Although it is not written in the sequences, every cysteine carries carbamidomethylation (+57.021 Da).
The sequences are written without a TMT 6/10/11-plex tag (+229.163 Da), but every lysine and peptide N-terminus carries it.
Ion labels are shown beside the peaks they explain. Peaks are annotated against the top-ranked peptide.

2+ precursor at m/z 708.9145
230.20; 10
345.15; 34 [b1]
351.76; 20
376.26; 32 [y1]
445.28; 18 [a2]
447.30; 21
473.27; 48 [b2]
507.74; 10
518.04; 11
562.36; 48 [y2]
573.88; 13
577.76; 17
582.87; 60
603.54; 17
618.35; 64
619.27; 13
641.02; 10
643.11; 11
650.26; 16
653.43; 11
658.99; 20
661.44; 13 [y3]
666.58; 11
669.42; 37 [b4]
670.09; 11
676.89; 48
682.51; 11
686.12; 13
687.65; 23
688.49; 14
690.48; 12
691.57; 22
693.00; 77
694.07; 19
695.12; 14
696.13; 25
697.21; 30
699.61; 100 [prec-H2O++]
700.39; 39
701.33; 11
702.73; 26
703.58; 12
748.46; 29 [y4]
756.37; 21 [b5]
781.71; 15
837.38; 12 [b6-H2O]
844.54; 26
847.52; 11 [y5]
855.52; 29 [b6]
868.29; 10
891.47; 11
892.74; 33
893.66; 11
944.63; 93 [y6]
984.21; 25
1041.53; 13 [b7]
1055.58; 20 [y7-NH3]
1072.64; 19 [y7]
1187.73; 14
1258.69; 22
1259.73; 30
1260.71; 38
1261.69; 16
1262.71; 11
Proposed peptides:
- DQPVSVWK | 99%
Molecular formula: C60[13C]8H107N13[15N]2O17
Monoisotopic mass: 1415.8178 Da
Matched intensity: 36%
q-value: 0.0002
Protein match: Epiplakin 1 (Eppk1, A0A8I6AHY5)
Protein's organism: Rattus norvegicus
Observed mass: 1415.814 Da

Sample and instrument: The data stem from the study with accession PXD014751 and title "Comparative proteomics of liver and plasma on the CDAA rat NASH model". Sampled organism(s): Rattus norvegicus. Proteolysis: trypsin. MS instrument: Orbitrap Fusion Lumos | fragmentation: CID. The fragment scans are low resolution (about ±0.5 m/z).